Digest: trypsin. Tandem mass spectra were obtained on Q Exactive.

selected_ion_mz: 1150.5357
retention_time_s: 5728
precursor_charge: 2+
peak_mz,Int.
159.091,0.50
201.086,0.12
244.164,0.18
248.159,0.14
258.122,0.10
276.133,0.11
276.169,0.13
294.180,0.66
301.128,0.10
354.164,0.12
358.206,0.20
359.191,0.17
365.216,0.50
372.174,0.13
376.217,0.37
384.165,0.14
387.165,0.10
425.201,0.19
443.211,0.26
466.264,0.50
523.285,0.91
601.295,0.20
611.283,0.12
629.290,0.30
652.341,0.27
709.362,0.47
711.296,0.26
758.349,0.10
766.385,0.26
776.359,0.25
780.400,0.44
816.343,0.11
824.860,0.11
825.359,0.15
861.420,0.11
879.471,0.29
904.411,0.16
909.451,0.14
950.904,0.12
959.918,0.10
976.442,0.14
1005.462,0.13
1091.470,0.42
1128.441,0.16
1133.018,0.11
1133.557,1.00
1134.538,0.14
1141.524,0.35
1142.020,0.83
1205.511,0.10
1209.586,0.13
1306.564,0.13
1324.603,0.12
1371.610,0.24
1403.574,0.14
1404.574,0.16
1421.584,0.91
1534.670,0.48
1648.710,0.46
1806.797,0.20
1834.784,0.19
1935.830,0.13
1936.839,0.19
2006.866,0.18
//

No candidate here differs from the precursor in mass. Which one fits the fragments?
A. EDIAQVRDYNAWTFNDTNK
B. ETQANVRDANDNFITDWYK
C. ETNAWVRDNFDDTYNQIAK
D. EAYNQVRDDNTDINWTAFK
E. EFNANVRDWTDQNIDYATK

D; EAYNQVRDDNTDINWTAFK. Matched b and y ions by option: 0 for A, 1 for B, 0 for C, 22 for D and 1 for E.

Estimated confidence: near certain, 98%
Ion assignments: {"b12+": 1421.584, "precursor-NH3++": 1142.020, "y2+": 294.180, "imm. W": 159.091, "y4+": 466.264, "y3+": 365.216, "b13+": 1534.670, "b14+": 1648.710, "b9+": 1091.470, "precursor-H2O++": 1141.524, "y7+": 879.471, "y5+": 652.341, "y6+": 766.385, "b12++": 711.296, "a15+": 1806.797, "b16+ 13C": 1936.839, "b15+": 1834.784, "b17+": 2006.866, "b12-H2O+ 13C": 1404.574, "b14++ 13C": 825.359, "b8+": 976.442, "b12-H2O+": 1403.574, "b11+": 1306.564, "y10+": 1209.586, "b16+": 1935.830, "y2-H2O+": 276.169, "b2+": 201.086, "y11+": 1324.603, "b14-NH3++": 816.343, "b7+": 861.420, "b14++": 824.860, "internal NW": 301.128, "b10+": 1205.511}